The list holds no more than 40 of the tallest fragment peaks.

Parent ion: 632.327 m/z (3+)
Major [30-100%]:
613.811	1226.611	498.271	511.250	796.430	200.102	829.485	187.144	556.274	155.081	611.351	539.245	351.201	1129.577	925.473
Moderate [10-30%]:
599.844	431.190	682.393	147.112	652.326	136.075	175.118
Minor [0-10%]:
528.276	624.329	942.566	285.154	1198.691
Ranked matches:
1. VGDGNLLPGFENALFGFK [near certain]
Modifications: none
Molecular formula: C89H131N21O25
Calculated monoisotopic mass: 1893.9625 Da
Intensity explained: 68%
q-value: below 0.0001
Matched peaks: 613.811 [y11++] | 1226.611 [y11] | 498.271 [y4] | 796.430 [y7] | 556.274 [b6] | 155.081 [PG internal] | 611.351 [y5] | 539.245 [b6-NH3] | 351.201 [y3] | 1129.577 [y10] | 925.473 [y8] | 431.190 [PGFE internal] | 682.393 [y6] | 147.112 [y1] | 652.326 [b7-NH3] | 528.276 [a6] | 285.154 [GNL internal]

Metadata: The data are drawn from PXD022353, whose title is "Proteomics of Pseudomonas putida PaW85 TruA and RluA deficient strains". Species of origin: Pseudomonas putida KT2440. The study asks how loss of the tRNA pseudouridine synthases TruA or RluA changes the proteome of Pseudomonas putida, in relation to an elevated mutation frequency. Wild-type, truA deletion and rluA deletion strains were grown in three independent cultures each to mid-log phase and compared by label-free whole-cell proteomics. Experimental condition: strain: PaW85 (KT2440 isogenic); material: whole cells; genotype: rluA deletion; medium: M9 glucose + casamino acids; time: mid-log phase. Digestion was done with trypsin. Run on LTQ Orbitrap XL.